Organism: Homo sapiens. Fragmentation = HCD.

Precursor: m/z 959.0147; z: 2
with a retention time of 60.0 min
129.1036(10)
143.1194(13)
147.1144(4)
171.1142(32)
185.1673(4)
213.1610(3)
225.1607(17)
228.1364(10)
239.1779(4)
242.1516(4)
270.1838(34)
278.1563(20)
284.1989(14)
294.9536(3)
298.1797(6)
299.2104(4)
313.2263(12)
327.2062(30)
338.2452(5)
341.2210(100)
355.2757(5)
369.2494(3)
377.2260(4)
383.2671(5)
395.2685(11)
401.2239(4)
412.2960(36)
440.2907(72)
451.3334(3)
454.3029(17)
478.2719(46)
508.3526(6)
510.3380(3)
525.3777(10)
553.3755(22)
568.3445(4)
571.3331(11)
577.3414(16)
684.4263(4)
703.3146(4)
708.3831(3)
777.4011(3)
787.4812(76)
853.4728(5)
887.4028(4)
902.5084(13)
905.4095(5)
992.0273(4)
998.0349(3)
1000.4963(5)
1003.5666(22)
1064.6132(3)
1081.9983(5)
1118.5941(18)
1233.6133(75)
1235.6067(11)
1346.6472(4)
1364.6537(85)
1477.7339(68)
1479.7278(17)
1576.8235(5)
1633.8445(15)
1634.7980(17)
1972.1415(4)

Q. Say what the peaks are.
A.
* 147.1144 = y1 +K
* 278.1563 = y2 +M
* 377.2260 = y3 +V
* 478.2719 = y4 +T
* 577.3414 = y5 +V
* 787.4812 = y7 +PL
* 902.5084 = y8 +D
* 1003.5666 = y9 +T
* 1118.5941 = y10 +D
* 1233.6133 = y11 +D
* 1364.6537 = y12 +M
* 1477.7339 = y13 +L
* 1576.8235 = y14 +V
* 1633.8445 = y15 +G
* 171.1142 = b2 +AV
* 284.1989 = b3 +I
* 341.2210 = b4 +G
* 440.2907 = b5 +V
* 553.3755 = b6 +L
* 684.4263 = b7 +M
* 129.1036 = y1-H2O
* 1346.6472 = y12-H2O
* 143.1194 = a2
* 313.2263 = a4
* 412.2960 = a5
* 525.3777 = a6
* 185.1673 = internal-VI-CO
* 213.1610 = internal-VI
* 270.1838 = internal-VIG
* 383.2671 = internal-IGVL
* 401.2239 = internal-GVLM

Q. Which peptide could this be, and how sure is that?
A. AVIGVLMDDTDPLVTVMK
Probability correct: 0.99

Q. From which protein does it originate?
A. 26S proteasome regulatory subunit 4 (PSMC1, P62191), residues 158 to 175.

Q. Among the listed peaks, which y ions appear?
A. y1, y2, y3, y4, y5, y7, y8, y9, y10, y11, y12, y13, y14 and y15.

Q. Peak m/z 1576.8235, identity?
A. m/z 1576.8235: y14, the last 14 residues (VLMDDTDPLVTVMK), charge 1+.